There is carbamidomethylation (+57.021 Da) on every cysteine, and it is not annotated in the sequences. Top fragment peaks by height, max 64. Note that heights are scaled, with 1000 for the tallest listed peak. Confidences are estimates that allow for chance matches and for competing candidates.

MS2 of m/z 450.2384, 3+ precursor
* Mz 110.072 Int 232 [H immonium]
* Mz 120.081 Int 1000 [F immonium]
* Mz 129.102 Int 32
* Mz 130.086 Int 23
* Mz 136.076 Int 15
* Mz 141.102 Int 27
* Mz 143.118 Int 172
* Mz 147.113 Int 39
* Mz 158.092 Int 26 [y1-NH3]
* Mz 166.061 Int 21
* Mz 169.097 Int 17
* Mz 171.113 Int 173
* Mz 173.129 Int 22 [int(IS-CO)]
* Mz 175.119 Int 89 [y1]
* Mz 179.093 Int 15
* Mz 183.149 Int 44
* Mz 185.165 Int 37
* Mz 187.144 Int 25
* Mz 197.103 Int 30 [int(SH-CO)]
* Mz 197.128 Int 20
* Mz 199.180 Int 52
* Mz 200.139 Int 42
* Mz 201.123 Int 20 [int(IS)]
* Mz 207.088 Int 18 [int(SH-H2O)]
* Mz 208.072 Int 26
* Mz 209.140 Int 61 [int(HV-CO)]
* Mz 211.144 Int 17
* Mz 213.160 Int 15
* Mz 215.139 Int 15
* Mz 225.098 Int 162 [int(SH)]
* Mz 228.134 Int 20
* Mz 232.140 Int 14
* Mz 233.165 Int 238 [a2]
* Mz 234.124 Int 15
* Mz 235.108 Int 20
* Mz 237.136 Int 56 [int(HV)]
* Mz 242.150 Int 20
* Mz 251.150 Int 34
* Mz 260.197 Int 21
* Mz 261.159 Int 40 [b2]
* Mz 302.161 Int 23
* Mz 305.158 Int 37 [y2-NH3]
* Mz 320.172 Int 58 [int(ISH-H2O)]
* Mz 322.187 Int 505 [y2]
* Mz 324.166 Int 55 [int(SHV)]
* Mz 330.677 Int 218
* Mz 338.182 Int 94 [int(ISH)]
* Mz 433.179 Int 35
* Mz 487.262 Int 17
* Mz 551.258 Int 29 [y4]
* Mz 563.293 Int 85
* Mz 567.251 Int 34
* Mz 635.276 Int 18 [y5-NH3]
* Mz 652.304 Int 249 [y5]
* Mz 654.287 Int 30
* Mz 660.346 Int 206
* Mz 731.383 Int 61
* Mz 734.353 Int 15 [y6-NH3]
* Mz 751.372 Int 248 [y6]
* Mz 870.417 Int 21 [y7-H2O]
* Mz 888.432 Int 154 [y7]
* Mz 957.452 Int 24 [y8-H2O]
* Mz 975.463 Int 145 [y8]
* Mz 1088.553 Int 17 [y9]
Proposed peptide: FLISHVTNDFR (confident, 99%)
Monoisotopic mass: 1347.6935 Da
Precursor error: -0.1 ppm
Cleavages seen: 8 of 10
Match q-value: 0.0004
Measured neutral mass: 1347.693 Da
Order not fixed by the main ion series: F1-L2, N8-D9

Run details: The study covers Spodoptera frugiperda and Trichoplusia ni. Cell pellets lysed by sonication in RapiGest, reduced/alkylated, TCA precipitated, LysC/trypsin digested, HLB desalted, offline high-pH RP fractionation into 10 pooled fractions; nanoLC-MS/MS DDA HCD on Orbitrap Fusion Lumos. Sample details: strain: Sf21; material: cells; extract: tryptic peptides, high pH reversed-phase prefractionated; method: MaxQuant Andromeda peak list, HCD FTMS. The enzyme used for digestion was trypsin. The software merged each recognised isotope cluster into one peak at charge 1.